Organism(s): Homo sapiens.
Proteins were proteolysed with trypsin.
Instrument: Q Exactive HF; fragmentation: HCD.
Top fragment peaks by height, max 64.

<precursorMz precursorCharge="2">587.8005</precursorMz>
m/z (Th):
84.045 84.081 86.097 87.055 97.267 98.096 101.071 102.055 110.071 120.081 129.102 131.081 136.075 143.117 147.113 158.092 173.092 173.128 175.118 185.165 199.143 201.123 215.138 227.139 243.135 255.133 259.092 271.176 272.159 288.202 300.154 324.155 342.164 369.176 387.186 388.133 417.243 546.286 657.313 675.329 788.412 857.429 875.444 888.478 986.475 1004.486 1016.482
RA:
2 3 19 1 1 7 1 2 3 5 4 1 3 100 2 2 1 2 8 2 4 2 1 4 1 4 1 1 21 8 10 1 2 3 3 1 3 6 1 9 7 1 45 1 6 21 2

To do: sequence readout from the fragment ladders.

The precursor's neutral mass is 1173.586 Da, given m/z 587.8005 and charge 2+.

y series, read from the C-terminus, beginning at water plus a proton (19.018):
y1 175.118: +156.100 = R
y2 288.202: +113.084 = L/I
y3 417.243: +129.041 = E
y4 546.286: +129.043 = E
y5 675.329: +129.043 = E
y6 788.412: +113.083 = L/I
y7 875.444: +87.032 = S
y8 1004.486: +129.042 = E
The whole peptide (MH+) lies 170.11 above the last y ion, matching L/I with the terminal +57.02

b-ion ladder, read starting at the N-terminus, from a single proton (1.007):
b2 300.154: +299.147 = possibly L/I + W (order not shown)
b3 387.186: +87.032 = S

The match is [Carbamidomethyl]-IESLEEEIR (calculated mass 1173.588 Da). Note that the steps do not separate L from I.

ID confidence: strong
Fragment annotation:
a1	143.117
y7	875.444
a2	272.159
y8	1004.486
Imm-L/I	86.097
b2	300.154
y5	675.329
y2	288.202
y1	175.118
y6	788.412
y4	546.286
y8-H2O	986.475
b3	387.186
b3-H2O	369.176
y3	417.243
Imm-E-H2O	84.045
Imm-E	102.055
int. SL	201.123
int. SL-CO	173.128
y1-NH3	158.092
y2-NH3	271.176
int. EE	259.092
int. LE-CO	215.138
int. LE	243.135
y7-H2O	857.429
int. EEE	388.133
y5-H2O	657.313